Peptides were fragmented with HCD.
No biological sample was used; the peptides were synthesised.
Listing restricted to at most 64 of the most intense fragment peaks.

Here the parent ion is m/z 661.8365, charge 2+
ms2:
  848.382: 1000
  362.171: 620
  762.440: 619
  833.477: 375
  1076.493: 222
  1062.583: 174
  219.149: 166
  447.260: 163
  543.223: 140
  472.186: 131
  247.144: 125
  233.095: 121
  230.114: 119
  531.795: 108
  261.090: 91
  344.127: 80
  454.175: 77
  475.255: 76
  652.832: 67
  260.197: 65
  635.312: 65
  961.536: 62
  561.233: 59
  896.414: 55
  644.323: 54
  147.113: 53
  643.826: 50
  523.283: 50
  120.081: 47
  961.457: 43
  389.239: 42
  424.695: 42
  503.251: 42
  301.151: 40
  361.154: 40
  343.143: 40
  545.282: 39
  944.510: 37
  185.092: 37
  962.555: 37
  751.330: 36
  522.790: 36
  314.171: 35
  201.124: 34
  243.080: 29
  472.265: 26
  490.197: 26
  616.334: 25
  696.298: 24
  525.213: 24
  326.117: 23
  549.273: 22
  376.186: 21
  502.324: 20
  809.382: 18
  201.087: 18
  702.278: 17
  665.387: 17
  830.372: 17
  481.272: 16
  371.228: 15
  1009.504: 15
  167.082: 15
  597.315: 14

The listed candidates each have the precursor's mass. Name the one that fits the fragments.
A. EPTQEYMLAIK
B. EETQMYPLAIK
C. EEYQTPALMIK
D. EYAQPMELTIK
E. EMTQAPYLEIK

(E)

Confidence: 99%
Assignments:
y1 147.113
internal-TQ 230.114
a2 233.095
b2-H2O 243.080
y2 260.197
b2 261.090
internal-TQA 301.151
internal-MTQ-H2O 343.143
b3-H2O 344.127
internal-MTQ 361.154
y3-H2O 371.228
y3 389.239
b4-H2O 472.186
y8-H2O^2 472.265
y8^2 481.272
b4 490.197
y4 502.324
internal-PYLE 503.251
y9-H2O^2 522.790
y9-NH3^2 523.283
y9^2 531.795
b5-H2O 543.223
b5 561.233
y10^2 597.315
internal-PYLEI 616.334
precursor-H2O^2 652.832
y5 665.387
y6 762.440
y7 833.477
y8-NH3 944.510
y8 961.536
y9 1062.583
Probable second peptide in the scan: VFDIPSDEC[Carbamidomethyl]IK [z=2] - b2 247.144, b3 362.171, b4 475.255, y4 549.273, y6 751.330, y7 848.382, y9 1076.493